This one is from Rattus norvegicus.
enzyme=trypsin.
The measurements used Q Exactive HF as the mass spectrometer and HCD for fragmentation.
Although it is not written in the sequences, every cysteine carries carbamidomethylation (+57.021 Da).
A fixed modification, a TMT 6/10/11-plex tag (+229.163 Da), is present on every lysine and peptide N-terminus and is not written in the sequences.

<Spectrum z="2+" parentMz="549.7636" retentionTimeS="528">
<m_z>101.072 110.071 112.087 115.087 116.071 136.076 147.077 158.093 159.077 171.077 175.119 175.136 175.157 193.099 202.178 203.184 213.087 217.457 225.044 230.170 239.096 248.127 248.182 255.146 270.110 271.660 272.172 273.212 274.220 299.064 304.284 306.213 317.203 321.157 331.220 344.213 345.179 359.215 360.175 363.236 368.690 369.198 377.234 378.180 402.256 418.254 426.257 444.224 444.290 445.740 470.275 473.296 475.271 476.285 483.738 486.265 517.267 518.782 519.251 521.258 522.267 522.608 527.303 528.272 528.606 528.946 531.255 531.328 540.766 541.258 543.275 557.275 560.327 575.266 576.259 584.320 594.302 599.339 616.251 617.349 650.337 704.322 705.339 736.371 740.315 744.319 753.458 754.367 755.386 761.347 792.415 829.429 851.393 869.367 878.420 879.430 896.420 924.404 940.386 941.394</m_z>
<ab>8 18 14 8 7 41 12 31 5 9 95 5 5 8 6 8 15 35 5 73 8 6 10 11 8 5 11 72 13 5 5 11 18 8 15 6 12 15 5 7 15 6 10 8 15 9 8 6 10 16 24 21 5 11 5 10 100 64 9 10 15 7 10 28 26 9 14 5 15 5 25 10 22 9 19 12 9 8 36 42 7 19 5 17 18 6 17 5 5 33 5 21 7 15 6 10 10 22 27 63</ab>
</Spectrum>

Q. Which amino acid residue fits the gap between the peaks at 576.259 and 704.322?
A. The gap amounts to 128.063; the matching residue is glutamine (Q) at residue mass 128.059.

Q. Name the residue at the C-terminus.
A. R, arginine.

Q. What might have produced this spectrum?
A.
* ECGQGYR (98%)

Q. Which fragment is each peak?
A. 101.072 imm. Q | 112.087 imm. R-NH3 | 136.076 imm. Y | 158.093 y1-NH3 | 175.119 y1 | 230.170 cleaved tag | 321.157 y2-NH3 | 331.220 a1 | 359.215 b1 | 378.180 y3-NH3 | 519.251 b2 | 540.766 parent-H2O^2 | 541.258 parent-NH3^2 | 576.259 b3 | 704.322 b4 | 740.315 y6 | 744.319 b5-NH3 | 761.347 b5 | 896.420 a6 | 924.404 b6

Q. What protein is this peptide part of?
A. Thrombospondin type-1 domain-containing protein 7A (Thsd7a, F1MA97), residues 982 to 988.